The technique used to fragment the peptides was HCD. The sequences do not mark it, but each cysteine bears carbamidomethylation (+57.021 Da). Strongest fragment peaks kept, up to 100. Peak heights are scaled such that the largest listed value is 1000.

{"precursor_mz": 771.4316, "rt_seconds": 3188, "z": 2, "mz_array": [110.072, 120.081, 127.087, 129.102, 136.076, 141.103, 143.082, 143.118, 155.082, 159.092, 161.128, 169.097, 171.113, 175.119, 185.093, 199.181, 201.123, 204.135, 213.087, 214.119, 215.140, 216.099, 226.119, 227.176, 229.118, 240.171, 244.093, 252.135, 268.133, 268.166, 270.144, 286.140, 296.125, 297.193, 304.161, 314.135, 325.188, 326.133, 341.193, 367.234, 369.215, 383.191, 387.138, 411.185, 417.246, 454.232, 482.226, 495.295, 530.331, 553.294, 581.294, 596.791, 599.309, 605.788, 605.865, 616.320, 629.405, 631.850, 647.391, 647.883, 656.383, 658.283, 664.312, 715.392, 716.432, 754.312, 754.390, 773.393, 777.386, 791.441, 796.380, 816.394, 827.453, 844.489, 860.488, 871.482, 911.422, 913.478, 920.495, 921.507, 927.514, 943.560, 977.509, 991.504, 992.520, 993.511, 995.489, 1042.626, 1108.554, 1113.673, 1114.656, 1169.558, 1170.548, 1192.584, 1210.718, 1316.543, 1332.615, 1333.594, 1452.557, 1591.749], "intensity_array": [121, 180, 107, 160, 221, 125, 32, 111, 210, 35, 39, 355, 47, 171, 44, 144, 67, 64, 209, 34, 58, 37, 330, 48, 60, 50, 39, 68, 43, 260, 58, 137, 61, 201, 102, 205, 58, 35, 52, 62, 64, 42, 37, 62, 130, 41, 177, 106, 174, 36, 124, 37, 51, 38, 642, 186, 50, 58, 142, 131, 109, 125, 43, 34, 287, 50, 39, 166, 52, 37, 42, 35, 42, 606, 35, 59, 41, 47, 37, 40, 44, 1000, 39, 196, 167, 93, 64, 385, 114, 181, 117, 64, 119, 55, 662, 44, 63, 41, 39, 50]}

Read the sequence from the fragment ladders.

Precursor: m/z 771.4316; charge: 2+; neutral mass: 1540.849 Da.

y ladder, starting at 19.018 for water plus a proton, read from the C-terminus:
y1 175.119: +156.101 = R
y2 304.161: +129.042 = E
y3 417.246: +113.085 = L/I
y4 530.331: +113.085 = L/I
y5 629.405: +99.074 = V
y6 716.432: +87.027 = S
y7 844.489: +128.057 = Q
y8 943.560: +99.071 = V
y9 1042.626: +99.066 = V
y10 1113.673: +71.047 = A
y11 1210.718: +97.045 = P
MH+ exceeds the last y ion by 331.14, corresponding to an unassigned stretch

Combined: (331.14 Da)PAVVQSVLLER. These steps give only the mass of each gap. L stands for leucine or isoleucine, which have the same mass.

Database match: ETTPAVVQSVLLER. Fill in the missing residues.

ETT accounts for the 331.14 gap (calc. 331.138).
Calculated mass 1540.846 Da; observed 1540.849 Da.

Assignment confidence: 0.99
Ion assignments: 175.119 -> y1 | 304.161 -> y2 | 417.246 -> y3 | 530.331 -> y4 | 629.405 -> y5 | 716.432 -> y6 | 844.489 -> y7 | 943.560 -> y8 | 1042.626 -> y9 | 1113.673 -> y10 | 1210.718 -> y11 | 605.865 -> y11 2+ | 656.383 -> y12 2+ | 599.309 -> b6 | 827.453 -> y7-NH3 | 647.391 -> y12-H2O 2+ | 647.883 -> y12-NH3 2+ | 213.087 -> b2-H2O | 314.135 -> b3-H2O | 411.185 -> b4-H2O | 482.226 -> b5-H2O | 581.294 -> b6-H2O | 141.103 -> internal PA-CO | 143.118 -> internal AV-CO | 169.097 -> internal PA | 171.113 -> internal AV | 199.181 -> internal LL-CO | 216.099 -> internal QS | 227.176 -> internal LL | 252.135 -> internal TPA-H2O | 268.166 -> internal PAV | 270.144 -> internal TPA | 367.234 -> internal PAVV | 369.215 -> internal TPAV | 495.295 -> internal PAVVQ